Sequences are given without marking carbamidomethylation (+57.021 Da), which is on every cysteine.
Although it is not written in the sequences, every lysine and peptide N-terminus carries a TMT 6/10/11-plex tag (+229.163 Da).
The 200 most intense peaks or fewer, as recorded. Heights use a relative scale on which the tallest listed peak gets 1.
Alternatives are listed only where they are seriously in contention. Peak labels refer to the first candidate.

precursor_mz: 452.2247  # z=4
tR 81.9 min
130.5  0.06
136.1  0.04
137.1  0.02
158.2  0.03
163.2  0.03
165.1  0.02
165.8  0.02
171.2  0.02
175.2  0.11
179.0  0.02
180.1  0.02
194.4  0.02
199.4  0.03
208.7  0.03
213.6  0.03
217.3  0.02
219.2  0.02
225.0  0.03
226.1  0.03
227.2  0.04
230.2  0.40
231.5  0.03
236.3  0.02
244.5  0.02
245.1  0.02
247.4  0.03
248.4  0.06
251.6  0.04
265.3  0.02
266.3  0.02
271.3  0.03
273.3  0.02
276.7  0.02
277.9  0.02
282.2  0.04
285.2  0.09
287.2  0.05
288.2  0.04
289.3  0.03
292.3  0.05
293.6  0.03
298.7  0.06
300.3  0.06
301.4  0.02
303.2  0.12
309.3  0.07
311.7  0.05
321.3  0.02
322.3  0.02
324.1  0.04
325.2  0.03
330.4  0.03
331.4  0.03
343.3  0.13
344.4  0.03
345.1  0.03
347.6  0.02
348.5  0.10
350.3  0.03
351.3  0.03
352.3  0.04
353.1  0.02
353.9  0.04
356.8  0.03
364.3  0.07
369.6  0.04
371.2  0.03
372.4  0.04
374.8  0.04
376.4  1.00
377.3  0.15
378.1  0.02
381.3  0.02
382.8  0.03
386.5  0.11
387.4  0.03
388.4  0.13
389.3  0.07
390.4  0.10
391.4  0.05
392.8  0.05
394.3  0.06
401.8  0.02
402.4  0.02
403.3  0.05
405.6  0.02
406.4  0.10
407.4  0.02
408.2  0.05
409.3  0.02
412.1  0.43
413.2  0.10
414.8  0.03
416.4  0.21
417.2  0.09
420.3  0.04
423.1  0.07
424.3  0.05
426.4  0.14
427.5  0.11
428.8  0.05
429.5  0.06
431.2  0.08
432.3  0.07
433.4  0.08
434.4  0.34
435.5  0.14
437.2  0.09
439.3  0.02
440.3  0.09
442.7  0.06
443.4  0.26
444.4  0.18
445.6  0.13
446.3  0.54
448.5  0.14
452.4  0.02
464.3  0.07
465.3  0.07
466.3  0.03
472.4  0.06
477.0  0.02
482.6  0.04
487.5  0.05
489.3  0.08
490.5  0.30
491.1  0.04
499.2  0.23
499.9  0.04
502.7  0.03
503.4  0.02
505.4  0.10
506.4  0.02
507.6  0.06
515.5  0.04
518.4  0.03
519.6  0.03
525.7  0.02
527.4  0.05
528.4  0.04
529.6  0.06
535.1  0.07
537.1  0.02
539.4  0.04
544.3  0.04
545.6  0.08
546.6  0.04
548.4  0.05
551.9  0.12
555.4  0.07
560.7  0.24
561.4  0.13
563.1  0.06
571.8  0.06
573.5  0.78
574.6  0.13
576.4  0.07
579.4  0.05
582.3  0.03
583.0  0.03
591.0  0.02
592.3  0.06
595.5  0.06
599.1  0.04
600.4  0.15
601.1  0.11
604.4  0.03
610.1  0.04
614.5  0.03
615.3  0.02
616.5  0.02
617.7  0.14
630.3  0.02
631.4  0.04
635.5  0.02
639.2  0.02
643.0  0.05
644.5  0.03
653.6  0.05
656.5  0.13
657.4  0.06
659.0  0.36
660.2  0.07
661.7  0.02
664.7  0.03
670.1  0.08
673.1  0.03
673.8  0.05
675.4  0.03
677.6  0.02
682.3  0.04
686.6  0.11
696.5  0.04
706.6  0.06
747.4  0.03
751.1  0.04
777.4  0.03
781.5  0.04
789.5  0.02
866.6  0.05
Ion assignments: y1 +R = 175.2; y2 +Q = 303.2; y6++ = 386.5; y9++ +YEG = 560.7; y10++ +I = 617.7; b1 +I = 343.3; b3 +TE = 573.5; b4 +I = 686.6; y2-H2O = 285.2; b2-H2O = 426.4; y3 or a2 = 416.4; immonium Y = 136.1; b3 isotope = 574.6
Interpretation: ITEIYEGTSEIQR plus a calcium ion in place of two protons (+37.947 Da), site not determined, very likely
Source protein: Short-chain specific acyl-CoA dehydrogenase, mitochondrial (Acads, Q07417)
Protein positions: 387-399
Taxon: Mus musculus

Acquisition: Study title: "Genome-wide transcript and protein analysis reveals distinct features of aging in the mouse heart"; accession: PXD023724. Sample source (organism): Mus musculus. Sample details: strain: Diversity Outbred; material: heart; mixed in run: 10 mice of ages 6, 12 and 18 months, both sexes. Enzyme: trypsin. Spectra from Orbitrap Fusion, fragmentation method CID. Fragments were measured at unit resolution, so match them within 0.5 m/z.